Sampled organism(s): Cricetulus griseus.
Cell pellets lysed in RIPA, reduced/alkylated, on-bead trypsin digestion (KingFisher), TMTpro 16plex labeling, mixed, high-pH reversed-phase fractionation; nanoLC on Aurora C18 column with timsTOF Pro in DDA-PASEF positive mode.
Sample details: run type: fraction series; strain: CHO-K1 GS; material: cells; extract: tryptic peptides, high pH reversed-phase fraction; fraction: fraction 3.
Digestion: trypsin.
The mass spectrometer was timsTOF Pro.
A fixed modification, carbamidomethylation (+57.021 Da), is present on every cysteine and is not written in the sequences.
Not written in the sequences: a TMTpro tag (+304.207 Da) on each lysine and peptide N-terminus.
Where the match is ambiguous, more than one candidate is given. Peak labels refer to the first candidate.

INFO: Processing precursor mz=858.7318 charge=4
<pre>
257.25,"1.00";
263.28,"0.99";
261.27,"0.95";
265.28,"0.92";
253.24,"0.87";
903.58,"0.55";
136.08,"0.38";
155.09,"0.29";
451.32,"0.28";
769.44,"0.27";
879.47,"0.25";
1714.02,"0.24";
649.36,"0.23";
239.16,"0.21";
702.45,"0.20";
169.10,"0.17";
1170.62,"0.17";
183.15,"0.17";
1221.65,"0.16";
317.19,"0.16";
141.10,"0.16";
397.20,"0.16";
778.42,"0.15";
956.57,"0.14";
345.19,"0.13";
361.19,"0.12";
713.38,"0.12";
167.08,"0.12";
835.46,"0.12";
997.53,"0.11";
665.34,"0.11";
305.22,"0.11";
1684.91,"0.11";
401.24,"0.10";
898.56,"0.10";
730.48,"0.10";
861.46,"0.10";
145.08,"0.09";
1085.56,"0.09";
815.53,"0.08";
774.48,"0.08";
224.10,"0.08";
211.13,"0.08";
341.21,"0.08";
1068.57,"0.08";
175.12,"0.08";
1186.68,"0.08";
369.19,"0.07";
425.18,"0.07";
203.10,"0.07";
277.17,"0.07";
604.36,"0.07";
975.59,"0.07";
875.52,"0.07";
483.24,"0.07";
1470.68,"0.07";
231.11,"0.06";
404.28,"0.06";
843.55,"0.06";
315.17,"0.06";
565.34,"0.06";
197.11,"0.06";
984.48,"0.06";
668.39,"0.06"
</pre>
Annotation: 451.32 y1+ | 903.58 y5+ | 665.34 b4+ | 778.42 b5+ | 879.47 b6+ | 1221.65 b9+ | 861.46 b6-H2O+ | 1684.91 b14-H2O+
Call: DGSTLTLQTPSSPILCTQPAGVPEILK - low